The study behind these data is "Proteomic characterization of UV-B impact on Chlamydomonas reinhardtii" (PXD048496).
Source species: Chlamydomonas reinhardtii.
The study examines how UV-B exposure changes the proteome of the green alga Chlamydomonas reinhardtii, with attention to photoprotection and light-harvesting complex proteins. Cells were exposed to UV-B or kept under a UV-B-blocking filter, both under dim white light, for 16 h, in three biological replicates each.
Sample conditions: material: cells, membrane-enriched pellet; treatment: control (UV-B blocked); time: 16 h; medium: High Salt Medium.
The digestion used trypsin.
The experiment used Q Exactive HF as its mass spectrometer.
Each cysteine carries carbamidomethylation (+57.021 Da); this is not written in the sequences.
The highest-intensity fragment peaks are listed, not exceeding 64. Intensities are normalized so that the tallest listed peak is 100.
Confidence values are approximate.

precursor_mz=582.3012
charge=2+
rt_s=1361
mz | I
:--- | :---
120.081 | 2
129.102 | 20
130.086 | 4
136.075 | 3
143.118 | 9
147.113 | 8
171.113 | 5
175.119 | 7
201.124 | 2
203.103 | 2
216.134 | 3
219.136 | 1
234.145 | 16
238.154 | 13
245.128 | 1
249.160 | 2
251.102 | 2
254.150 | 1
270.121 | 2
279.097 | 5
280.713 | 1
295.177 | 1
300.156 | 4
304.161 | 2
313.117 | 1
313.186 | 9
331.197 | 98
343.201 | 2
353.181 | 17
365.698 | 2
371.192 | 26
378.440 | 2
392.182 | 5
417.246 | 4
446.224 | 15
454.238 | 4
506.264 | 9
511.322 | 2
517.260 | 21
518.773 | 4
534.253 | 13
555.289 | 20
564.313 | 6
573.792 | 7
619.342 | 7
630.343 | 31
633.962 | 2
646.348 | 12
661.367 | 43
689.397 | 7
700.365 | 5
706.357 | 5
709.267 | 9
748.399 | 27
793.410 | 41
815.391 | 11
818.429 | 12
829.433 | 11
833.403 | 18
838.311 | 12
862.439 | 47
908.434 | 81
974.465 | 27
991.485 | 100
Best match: [Formyl]-VKDYLADPSK (prob. 90%)
Modified residues: formylation on the N-terminus
Molecular formula: C52H82N12O18
Mass error: +0.7 ppm
Share of listed intensity explained: 55%
Bonds covered: 9 of 9
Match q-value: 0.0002
Protein: 60S acidic ribosomal protein P0 (CHLRE_12g520500v5, A8J5Z0)
Residues: 273-282
Organism: Chlamydomonas reinhardtii
Peak identities: y3 = 331.197, y8 = 908.434, y7 = 793.410, y6 = 630.343, b3 = 371.192, y5 = 517.260, y1-H2O = 129.102, b7 = 833.403, b3-H2O = 353.181, y2 = 234.145, y4 = 446.224, b2-H2O = 238.154, b4 = 534.253, b7-H2O = 815.391, y3-H2O = 313.186, a4 = 506.264, y1 = 147.113, precursor-NH3 2+ = 573.792, b6-H2O = 700.365, int. DY = 279.097, int. DYL = 392.182, int. LAD = 300.156, y1-NH3 = 130.086, y9 2+ = 518.773, imm. Y = 136.075, y2-H2O = 216.134, int. DY-CO = 251.102, a3 = 343.201